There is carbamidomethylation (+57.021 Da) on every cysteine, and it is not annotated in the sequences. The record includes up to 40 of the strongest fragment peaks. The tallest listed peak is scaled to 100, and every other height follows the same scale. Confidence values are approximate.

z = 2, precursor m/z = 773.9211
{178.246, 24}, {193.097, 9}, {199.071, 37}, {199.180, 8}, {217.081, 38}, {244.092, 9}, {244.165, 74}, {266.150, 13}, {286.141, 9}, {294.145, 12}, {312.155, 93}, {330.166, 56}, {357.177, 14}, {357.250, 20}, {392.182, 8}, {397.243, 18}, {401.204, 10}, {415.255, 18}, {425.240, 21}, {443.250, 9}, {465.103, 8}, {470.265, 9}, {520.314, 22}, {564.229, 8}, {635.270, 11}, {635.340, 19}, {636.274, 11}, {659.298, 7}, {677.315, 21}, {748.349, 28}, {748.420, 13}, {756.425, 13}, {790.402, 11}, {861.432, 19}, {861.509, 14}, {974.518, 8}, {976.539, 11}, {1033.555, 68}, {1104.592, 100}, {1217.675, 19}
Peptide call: ESLIAGDIIDYLPK, secure
Modifications: none
Theoretical neutral mass: 1545.8290 Da
Backbone bonds with an ion: 11 of 13
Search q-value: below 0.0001
Order taken from the database: E1-S2, P13-K14
Peaks accounted for: 244.165 (y2+ +PK) | 357.250 (y3+ +L) | 520.314 (y4+ +Y) | 635.340 (y5+ +D) | 748.420 (y6+ +I) | 861.509 (y7+ +I) | 976.539 (y8+ +D) | 1033.555 (y9+ +G) | 1104.592 (y10+ +A) | 1217.675 (y11+ +I) | 217.081 (b2+ +ES) | 330.166 (b3+ +L) | 443.250 (b4+ +I) | 199.071 (b2-H2O+) | 312.155 (b3-H2O+) | 425.240 (b4-H2O+) | 415.255 (a4+) | 244.092 (int(AGD)) | 286.141 (int(GDI)) | 357.177 (int(IAGD)) | 392.182 (int(IDY))

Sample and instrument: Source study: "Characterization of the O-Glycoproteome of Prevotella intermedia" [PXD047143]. The sample derives from Prevotella intermedia ATCC 25611 = DSM 20706. Recorded for this sample: strain: ATCC 25611. Digestion enzyme: trypsin. MS used: Orbitrap Fusion Lumos.